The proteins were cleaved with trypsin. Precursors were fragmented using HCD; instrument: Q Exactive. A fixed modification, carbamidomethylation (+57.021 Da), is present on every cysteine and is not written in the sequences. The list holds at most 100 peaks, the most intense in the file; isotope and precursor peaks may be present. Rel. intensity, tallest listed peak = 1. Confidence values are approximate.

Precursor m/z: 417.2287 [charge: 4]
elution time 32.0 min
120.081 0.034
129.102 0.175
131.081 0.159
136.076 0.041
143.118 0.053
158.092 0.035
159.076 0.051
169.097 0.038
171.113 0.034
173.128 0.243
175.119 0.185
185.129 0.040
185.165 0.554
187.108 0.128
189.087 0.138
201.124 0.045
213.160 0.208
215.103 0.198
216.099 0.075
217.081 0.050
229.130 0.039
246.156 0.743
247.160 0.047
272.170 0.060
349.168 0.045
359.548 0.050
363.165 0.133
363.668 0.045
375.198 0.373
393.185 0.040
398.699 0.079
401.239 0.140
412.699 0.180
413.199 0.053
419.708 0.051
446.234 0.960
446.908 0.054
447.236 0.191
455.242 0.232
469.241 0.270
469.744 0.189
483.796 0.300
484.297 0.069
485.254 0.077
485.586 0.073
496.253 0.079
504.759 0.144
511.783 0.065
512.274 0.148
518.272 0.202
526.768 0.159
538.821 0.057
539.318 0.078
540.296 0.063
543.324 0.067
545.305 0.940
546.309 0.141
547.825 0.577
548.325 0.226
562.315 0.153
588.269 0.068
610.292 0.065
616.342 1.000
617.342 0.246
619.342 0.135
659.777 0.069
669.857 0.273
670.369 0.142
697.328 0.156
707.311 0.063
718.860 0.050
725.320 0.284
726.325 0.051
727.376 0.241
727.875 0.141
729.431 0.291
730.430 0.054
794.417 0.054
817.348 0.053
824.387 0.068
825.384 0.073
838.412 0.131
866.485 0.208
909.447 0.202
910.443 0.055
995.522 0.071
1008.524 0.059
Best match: IVDTNKEHLAVAEAR (prob. 99%)
Modifications: none
Chemical formula: C71H120N22O24
Monoisotopic mass: 1664.8846 Da
Share of listed intensity explained: 62%
Cleavages seen: 14 of 14
Measured neutral mass: 1664.886 Da
Cleavage: one end was not made by the enzyme
Residues the ladder does not order: none
Marked peaks:
ion	m/z
y6	616.34
y4	446.23
y5	545.31
y2	246.16
a2	185.17
y3	375.20
y7	729.43
y12(2+)	669.86
b8(2+)	469.24
y6 13C	617.34
y13(2+)	727.38
b2	213.16
y8	866.49
y14(3+)	518.27
VD internal	215.10
y4 13C	447.24
b8(2+) 13C	469.74
y1	175.12
y10(2+)	562.32
y5 13C	546.31
y13(2+) 13C	727.88
DT-CO internal	189.09
y11(2+)	619.34
VD-CO internal	187.11
y13(3+)	485.25
TN internal	216.10
y13(3+) 13C	485.59
y9	995.52
y12(3+)	446.91
y7 13C	730.43
AV-CO internal	143.12
DT internal	217.08
y13-NH3(2+)	718.86
y2 13C	247.16
LA internal	185.13
y2-NH3	229.13
y1-NH3	158.09
AV internal	171.11